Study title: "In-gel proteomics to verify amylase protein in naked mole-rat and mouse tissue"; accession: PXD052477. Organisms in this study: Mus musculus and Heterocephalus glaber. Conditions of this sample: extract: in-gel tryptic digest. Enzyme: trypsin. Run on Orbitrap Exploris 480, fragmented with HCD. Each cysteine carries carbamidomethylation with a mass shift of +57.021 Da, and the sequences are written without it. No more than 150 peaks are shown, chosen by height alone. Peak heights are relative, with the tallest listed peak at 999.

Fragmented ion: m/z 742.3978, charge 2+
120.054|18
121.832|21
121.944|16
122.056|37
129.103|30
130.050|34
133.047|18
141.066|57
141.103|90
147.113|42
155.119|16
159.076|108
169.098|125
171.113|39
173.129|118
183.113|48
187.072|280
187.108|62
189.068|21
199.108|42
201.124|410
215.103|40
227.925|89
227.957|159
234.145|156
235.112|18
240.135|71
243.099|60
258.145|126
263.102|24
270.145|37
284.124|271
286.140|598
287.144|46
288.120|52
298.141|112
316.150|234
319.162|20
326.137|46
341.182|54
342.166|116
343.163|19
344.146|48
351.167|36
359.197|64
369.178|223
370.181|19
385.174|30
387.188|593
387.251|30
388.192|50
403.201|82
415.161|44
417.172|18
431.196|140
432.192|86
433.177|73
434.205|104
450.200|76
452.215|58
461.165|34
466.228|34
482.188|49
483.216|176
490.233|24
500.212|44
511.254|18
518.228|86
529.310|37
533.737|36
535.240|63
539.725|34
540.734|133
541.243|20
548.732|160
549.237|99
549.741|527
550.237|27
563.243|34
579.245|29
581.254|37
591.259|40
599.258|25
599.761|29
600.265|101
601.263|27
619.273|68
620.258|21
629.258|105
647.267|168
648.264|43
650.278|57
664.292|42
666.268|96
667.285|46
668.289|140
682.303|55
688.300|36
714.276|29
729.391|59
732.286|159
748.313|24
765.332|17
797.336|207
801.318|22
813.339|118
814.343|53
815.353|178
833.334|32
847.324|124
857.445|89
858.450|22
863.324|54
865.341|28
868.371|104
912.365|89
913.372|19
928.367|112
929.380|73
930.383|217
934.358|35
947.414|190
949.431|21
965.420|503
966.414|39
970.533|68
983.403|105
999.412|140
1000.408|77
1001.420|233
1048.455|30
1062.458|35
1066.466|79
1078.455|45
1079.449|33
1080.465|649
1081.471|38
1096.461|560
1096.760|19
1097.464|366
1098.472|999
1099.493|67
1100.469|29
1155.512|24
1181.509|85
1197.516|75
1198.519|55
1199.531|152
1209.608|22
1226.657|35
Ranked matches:
#1 SAVQQLQAEGLSPR - 90%
Mods: none
Formula: C62H106N20O22
Calculated mass: 1482.7791 Da
Bonds covered: 6 of 13
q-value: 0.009
Neutral mass: 1482.781 Da
Residues whose order the peaks leave open: S1-A2, A8-E9, G10-R14
Ion assignments:
- y5+, 529.310
- y7+, 729.391
- y8+, 857.445
- y9+, 970.533
- y11+, 1226.657
- b2+, 159.076
- b3+, 258.145
- y11-NH3+, 1209.608
- b2-H2O+, 141.066
- b3-H2O+, 240.135
- b4-NH3+, 369.178
- b4-NH3+ M+1, 370.181
- y8+ M+1, 858.450